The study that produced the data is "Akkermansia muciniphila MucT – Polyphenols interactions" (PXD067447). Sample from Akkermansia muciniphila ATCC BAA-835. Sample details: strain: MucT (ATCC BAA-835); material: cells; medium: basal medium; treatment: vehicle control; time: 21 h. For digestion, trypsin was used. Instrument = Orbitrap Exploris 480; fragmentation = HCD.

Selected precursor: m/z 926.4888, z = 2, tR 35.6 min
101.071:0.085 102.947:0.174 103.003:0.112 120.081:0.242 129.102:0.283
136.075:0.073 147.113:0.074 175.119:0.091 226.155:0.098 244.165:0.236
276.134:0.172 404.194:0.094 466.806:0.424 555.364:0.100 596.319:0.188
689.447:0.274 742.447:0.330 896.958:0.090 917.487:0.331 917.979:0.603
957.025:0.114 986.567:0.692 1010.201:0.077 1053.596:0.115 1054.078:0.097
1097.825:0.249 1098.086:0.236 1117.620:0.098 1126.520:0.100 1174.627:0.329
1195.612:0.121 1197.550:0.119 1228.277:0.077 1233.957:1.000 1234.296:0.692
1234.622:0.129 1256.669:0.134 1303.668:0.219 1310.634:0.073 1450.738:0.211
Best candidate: RPLNDLQEMAEGLPIR
Assignment confidence: possible
Marked peaks: 101.071 immonium Q; 175.119 y1; 555.364 y5; 596.319 b5; 917.487 precursor-H2O++; 917.979 precursor-NH3++; 1256.669 y11
Probable second peptide in the scan: AGFQFEGMPFPEQLKK [z=2] - 147.113 y1; 276.134 b3; 404.194 b4; 742.447 y6; 986.567 y8; 1174.627 y10; 1303.668 y11; 1450.738 y12